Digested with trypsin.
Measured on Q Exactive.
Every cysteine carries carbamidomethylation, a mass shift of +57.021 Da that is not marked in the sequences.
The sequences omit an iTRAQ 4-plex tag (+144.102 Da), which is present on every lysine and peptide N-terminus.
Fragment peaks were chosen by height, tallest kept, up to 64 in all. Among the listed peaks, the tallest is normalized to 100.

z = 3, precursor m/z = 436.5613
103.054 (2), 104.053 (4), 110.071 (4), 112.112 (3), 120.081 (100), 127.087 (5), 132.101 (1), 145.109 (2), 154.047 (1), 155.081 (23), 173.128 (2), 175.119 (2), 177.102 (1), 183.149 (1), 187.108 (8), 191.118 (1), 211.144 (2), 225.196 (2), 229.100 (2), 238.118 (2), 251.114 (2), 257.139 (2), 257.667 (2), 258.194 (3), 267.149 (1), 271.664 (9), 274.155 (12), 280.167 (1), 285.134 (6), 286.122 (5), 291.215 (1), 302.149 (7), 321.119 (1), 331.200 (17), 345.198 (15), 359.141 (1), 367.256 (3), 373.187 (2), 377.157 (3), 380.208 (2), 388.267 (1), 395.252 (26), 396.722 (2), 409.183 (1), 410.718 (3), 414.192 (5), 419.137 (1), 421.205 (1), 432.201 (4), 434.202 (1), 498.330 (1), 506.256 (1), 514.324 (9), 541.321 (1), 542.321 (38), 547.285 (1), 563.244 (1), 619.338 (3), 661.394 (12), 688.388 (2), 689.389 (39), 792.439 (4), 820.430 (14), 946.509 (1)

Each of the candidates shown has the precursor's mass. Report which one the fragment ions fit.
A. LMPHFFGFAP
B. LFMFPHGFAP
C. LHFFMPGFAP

It is C, LHFFMPGFAP.

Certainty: good
Identified fragments: y2 (187.108), b1 (258.194), b2 (395.252), b3 (542.321), b3++ (271.664), b4 (689.389), b4++ (345.198), b5 (820.430), b5++ (410.718), y4-H2O (373.187), a2 (367.256), a3 (514.324), a4 (661.394), a5 (792.439), int. PG-CO (127.087), int. PG (155.081), int. MP (229.100), int. HF-CO (257.139), int. HF (285.134), int. MPG (286.122), int. PGF (302.149), int. HFF (432.201), int. HFFM (563.244), imm. M (104.053), imm. H (110.071), imm. F (120.081), cleaved tag (145.109)